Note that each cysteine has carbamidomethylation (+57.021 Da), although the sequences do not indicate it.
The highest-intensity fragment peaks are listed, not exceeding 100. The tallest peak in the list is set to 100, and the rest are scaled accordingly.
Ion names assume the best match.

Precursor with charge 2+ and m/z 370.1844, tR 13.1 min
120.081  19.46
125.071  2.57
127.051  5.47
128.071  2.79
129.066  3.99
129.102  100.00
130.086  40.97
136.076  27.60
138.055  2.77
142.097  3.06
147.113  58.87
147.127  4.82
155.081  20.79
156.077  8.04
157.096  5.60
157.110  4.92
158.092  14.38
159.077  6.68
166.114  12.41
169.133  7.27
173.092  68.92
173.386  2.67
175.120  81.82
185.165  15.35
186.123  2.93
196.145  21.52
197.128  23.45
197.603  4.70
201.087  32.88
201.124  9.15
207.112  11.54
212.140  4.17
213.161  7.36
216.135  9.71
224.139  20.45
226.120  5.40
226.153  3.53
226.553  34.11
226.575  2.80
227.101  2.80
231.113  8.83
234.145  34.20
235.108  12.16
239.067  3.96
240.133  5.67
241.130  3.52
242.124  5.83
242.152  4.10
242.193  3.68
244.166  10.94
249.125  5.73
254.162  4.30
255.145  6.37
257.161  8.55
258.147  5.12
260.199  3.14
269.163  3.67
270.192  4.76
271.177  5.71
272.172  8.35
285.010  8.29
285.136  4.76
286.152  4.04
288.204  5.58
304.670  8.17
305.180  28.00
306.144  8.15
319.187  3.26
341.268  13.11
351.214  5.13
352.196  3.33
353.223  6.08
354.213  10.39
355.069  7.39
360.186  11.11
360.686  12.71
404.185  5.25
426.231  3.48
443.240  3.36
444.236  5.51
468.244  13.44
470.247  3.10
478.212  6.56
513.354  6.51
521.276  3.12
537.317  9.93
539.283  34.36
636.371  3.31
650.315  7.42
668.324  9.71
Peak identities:
| m/z | ion |
|---|---|
| 129.102 | y1-H2O |
| 130.086 | y1-NH3 |
| 136.076 | imm. Y |
| 147.113 | y1 |
| 173.092 | a2 |
| 201.087 | b2 |
| 216.135 | y2-H2O |
| 234.145 | y2 |
| 305.180 | y3 |
| 306.144 | internal AYA |
| 468.244 | y4 |
| 521.276 | y5-H2O |
| 539.283 | y5 |
| 650.315 | y6-H2O |
| 668.324 | y6 |
Assignment: AEAYASK [very strong, 99%]
Modified residues: none | Formula: C32H50N8O12 | Calculated monoisotopic mass: 738.3548 Da | Mass error: -0.8 ppm | Bonds covered: 6 of 6 | Residues the ladder does not order: none

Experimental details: The material is from Fervidobacterium pennivorans DSM 9078. Sample details: strain: DSM 9078; genome: CP003260. Proteolysis: trypsin. The mass spectrometer was Orbitrap Exploris 480.